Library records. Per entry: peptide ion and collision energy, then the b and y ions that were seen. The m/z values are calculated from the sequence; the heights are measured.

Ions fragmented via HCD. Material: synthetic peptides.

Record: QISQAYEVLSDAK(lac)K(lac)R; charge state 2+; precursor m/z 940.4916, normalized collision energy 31
175.119,30% y1; 242.150,38% b2; 329.182,22% b3; 375.235,20% y2; 457.241,8% b4; 481.269,1% y7++; 528.278,18% b5; 575.351,9% y3;
646.388,49% y4; 691.341,2% b6; 761.415,25% y5; 776.404,1% y12++; 820.384,4% b7; 848.447,89% y6; 876.462,5% y14++; 919.452,8% b8;
961.531,100% y7; 1032.536,7% b9; 1060.600,67% y8; 1189.642,52% y9; 1305.632,1% b12; 1352.706,59% y10; 1423.743,27% y11; 1505.748,1% b13;
1551.801,11% y12; 1638.833,31% y13; 1751.917,1% y14

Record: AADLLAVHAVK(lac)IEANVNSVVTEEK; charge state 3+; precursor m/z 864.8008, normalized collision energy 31
143.081,51% b2; 147.113,30% y1; 258.108,42% b3; 276.155,13% y2; 371.193,49% b4; 396.224,9% b8++; 405.198,32% y3; 481.277,3% b10++;
484.277,32% b5; 506.246,58% y4; 555.314,55% b6; 581.335,53% b11++; 605.314,78% y5; 654.382,5% b7; 704.383,12% y6; 791.415,47% y7;
862.478,12% b9; 865.962,19% y15++; 905.457,94% y8; 961.547,100% b10; 970.010,6% y17++; 1004.526,26% y9; 1055.063,5% y19++; 1111.605,10% y20++;
1118.569,49% y10; 1161.663,53% b11; 1189.606,29% y11; 1223.645,50% b23++; 1225.661,16% y22++; 1274.747,25% b12; 1318.649,32% y12; 1403.789,9% b13;
1431.733,2% y13; 1474.826,3% b14; 1588.869,3% b15; 1687.938,4% b16; 1801.954,2% y16; 1801.981,2% b17

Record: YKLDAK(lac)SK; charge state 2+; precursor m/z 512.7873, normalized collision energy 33
147.113,9% y1; 234.145,9% y2; 292.166,17% b2; 405.250,6% b3; 431.256,26% y7++; 434.261,7% y3; 505.298,22% y4; 520.277,2% b4;
620.325,30% y5; 733.409,100% y6; 791.430,2% b6; 861.504,8% y7

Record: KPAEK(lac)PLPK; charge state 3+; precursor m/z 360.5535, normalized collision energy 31
147.113,30% y1; 149.100,1% b3++; 213.621,1% b4++; 226.155,23% b2; 227.655,11% y4++; 244.166,100% y2; 297.192,8% b3; 313.679,8% b5++;
327.713,3% y5++; 357.250,6% y3; 362.205,31% b6++; 392.234,1% y6++; 418.747,2% b7++; 426.235,19% b4; 427.753,3% y7++; 454.302,74% y4;
476.279,5% y8++; 626.351,16% b5; 654.419,1% y5; 723.404,1% b6; 783.461,1% y6; 836.488,1% b7

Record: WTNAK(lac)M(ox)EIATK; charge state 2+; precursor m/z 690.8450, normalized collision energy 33
147.113,100% y1; 248.160,52% y2; 288.134,45% b2; 319.198,51% y3; 432.282,27% y4; 561.324,25% y5; 708.360,47% y6; 908.476,56% y7;
979.513,44% y8; 1093.556,65% y9; 1194.604,38% y10

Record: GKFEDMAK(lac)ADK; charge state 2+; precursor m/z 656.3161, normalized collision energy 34
147.113,11% y1; 186.124,61% b2; 262.140,17% y2; 333.177,18% y3; 333.192,17% b3; 462.235,9% b4; 490.224,1% y8++; 490.231,1% b8++;
533.293,28% y4; 563.758,1% y9++; 577.262,6% b5; 604.330,25% y5; 627.805,8% y10++; 708.302,2% b6; 735.371,29% y6; 779.339,4% b7;
850.398,44% y7; 979.440,60% y8; 979.455,60% b8; 1050.492,2% b9; 1126.509,100% y9; 1165.519,3% b10

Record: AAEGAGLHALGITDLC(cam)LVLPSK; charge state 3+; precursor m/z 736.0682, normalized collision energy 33
143.081,29% b2; 147.113,29% y1; 234.145,22% y2; 272.124,9% b3; 272.179,4% y5++; 331.198,100% y3; 444.282,37% y4; 531.291,9% b12++;
543.350,10% y5; 570.288,7% b7; 639.328,7% b14++; 656.434,19% y6; 778.384,6% b9; 816.465,27% y7; 929.549,14% y8; 938.503,40% b19++;
948.490,33% b11; 968.040,11% y19++; 1044.576,16% y9; 1061.574,19% b12; 1277.648,22% b14; 1315.729,8% y12; 1390.733,6% b15

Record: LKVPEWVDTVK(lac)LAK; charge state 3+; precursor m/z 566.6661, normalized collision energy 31
147.113,100% y1; 218.150,33% y2; 242.186,75% b2; 266.179,6% y4++; 284.179,29% b5++; 331.234,32% y3; 341.255,19% b3; 366.237,18% y6++;
377.218,8% b6++; 531.350,37% y4; 534.790,25% b9++; 584.324,4% b10++; 630.419,22% y5; 679.372,6% y11++; 731.466,30% y6; 740.924,9% b12++;
753.429,54% b6; 792.953,2% y13++; 846.493,84% y7; 945.562,8% y8; 1068.572,16% b9; 1131.641,10% y9

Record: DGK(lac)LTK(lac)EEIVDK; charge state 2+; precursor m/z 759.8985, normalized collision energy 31
147.113,18% y1; 173.056,3% b2; 262.140,21% y2; 361.208,16% y3; 373.172,100% b3; 394.213,1% b6++; 474.292,12% y4; 486.256,7% b4;
517.274,5% y8++; 523.256,1% b8++; 573.816,1% y9++; 587.304,3% b5; 603.335,11% y5; 629.332,1% b10++; 673.874,2% y10++; 732.377,14% y6;
787.420,3% b6; 932.494,18% y7; 1033.541,47% y8; 1045.505,1% b8; 1146.625,33% y9; 1158.589,1% b9; 1346.741,1% y10; 1372.684,1% b11

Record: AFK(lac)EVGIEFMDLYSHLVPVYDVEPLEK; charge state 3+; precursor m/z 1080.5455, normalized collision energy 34
147.113,12% y1; 219.113,9% b2; 276.155,17% y2; 389.239,5% y3; 419.229,74% b3; 486.292,100% y4; 546.285,5% y9++; 548.271,22% b4;
615.335,12% y5; 647.340,6% b5; 714.403,17% y6; 817.445,4% b7; 829.430,10% y7; 992.494,15% y8; 1091.562,5% y9; 1188.615,82% y10;
1212.096,5% y20++; 1287.683,23% y11; 1297.148,4% y22++; 1346.683,5% y23++; 1400.767,9% y12; 1537.826,9% y13; 1624.858,10% y14; 1787.921,6% y15

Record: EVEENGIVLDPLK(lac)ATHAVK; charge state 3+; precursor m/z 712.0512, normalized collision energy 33
147.113,38% y1; 159.113,6% y3++; 229.118,100% b2; 317.218,6% y3; 454.277,12% y4; 518.811,66% y9++; 555.325,12% y5; 576.325,22% y10++;
626.362,24% y6; 632.867,15% y11++; 826.478,22% y7; 939.562,10% y8; 1036.615,95% y9; 1151.642,48% y10; 1264.726,30% y11; 1363.794,18% y12

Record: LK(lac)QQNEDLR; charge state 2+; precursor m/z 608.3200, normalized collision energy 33
175.119,18% y1; 288.203,58% y2; 314.207,35% b2; 403.230,9% y3; 442.266,6% b3; 451.720,1% y7++; 532.273,6% y4; 551.778,8% y8++;
646.315,21% y5; 774.374,34% y6; 902.433,100% y7; 928.437,1% b7; 1102.549,11% y8

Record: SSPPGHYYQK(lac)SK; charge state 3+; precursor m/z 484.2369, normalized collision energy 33
147.113,21% y1; 175.071,28% b2; 234.145,20% y2; 434.261,20% y3; 513.256,27% y7++; 541.767,16% y8++; 562.320,14% y4; 590.293,100% y9++;
638.820,73% y10++; 725.383,29% y5; 888.446,32% y6; 1025.505,6% y7; 1082.526,11% y8; 1179.579,11% y9